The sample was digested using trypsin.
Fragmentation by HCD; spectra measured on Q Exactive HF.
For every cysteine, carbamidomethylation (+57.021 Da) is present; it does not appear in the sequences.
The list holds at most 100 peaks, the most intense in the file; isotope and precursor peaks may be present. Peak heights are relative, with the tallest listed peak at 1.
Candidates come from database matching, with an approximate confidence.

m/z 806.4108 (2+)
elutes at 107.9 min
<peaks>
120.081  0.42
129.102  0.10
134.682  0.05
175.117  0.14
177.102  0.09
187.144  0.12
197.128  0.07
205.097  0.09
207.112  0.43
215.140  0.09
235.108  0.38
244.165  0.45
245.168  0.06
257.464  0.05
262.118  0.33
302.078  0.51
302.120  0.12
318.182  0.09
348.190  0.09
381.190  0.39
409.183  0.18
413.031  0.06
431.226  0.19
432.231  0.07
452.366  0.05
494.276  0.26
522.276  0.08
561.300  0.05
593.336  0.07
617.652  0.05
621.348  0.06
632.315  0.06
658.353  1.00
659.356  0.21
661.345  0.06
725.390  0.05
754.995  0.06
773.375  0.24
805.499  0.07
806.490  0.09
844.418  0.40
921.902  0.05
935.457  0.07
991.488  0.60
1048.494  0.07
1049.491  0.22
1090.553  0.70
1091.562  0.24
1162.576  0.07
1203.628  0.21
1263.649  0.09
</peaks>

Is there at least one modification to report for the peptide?
No.

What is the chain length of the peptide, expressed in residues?
The peptide is 15 residues long.

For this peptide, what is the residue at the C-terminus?
Arginine (R).

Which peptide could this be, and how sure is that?
GFGFIVFADPSVAER (99%)

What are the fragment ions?
y6 658.353
y10 1090.553
y9 991.488
immonium F 120.081
y8 844.418
a4 381.190
b3 262.118
a5 494.276
y7 773.375
y10 iso1 1091.562
y6 iso1 659.356
y11 1203.628
b4 409.183
y1 175.117
a2 177.102
internal GFI 318.182
b2 205.097
b5 522.276
b6 621.348
y5 561.300

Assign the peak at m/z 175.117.
The ion observed at m/z 175.117 is y1. It represents the last residue (R), charge 1+.

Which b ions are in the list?
b2, b3, b4, b5 and b6.